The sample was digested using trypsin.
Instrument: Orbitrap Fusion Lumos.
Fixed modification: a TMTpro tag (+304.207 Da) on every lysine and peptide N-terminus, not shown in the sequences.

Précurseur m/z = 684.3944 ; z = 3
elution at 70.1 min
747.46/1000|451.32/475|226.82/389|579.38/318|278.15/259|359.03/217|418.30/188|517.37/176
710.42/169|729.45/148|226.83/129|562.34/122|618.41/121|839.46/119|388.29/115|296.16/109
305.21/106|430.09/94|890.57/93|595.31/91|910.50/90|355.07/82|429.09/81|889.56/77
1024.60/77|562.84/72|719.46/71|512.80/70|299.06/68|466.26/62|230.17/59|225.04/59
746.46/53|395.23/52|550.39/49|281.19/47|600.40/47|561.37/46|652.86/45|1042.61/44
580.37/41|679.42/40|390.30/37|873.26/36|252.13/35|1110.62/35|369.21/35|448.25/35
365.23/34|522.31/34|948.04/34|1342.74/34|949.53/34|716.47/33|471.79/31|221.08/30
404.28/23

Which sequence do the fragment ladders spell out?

Precursor m/z = 684.3944, charge = 3+, neutral mass = 2050.161 Da.

Beginning at water plus a proton (19.018), read the y ions from the C-terminus:
y1 451.32: +432.30 = K(+304.21)
y2 579.38: +128.06 = Q
y3 710.42: +131.04 = M
y4 839.46: +129.04 = E
y5 910.50: +71.04 = A
y7 1110.62: +200.12 = perhaps L/I + S, or T + V (order unknown)
Delta mass, final y ion to intact peptide (MH+): 940.55 = an unresolved gap

The b series goes from the N-terminus, and its starting value is a proton (1.007):
b1 418.30: +417.29 = L/I with the terminal +304.21
b2 517.37: +99.07 = V
b3 618.41: +101.04 = T
b4 747.46: +129.05 = E
b ion 1042.61: +295.15 = an unresolved gap

Joining the ladders at b 747.46 and y 1110.62: 194.10 = perhaps G + H, or P + P (order unknown)
Joining the ladders at b 1042.61 and y 1110.62: 101.05 = T
Joining the ladders at b 1042.61 and y 910.50: 99.07 = V

These steps get as far as LVTE<194.10>TVAEMQK, leaving the gaps open. L is written for L/I.

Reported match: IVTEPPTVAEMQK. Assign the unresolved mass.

194.10 Da is PP, whose residues add up to 194.106.
Its calculated mass is 2050.163 Da, and the precursor gives 2050.161.

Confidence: 99%
Peak annotations: internal-PPT-H2O = 278.15; internal-PPT = 296.16; whole tag = 305.21; internal-PTVA = 369.21; a1 = 390.30; internal-PPTV = 395.23; b1 = 418.30; y1 = 451.32; internal-PPTVA = 466.26; b2 = 517.37; y2-H2O = 561.37; y2-NH3 = 562.34; y2 = 579.38; internal-PPTVAE = 595.31; b3-H2O = 600.40; b3 = 618.41; y9²⁺ = 652.86; y3 = 710.42; a4 = 719.46; b4-H2O = 729.45; b4 = 747.46; y4 = 839.46; y5 = 910.50; b7-H2O = 1024.60; b7 = 1042.61; y7 = 1110.62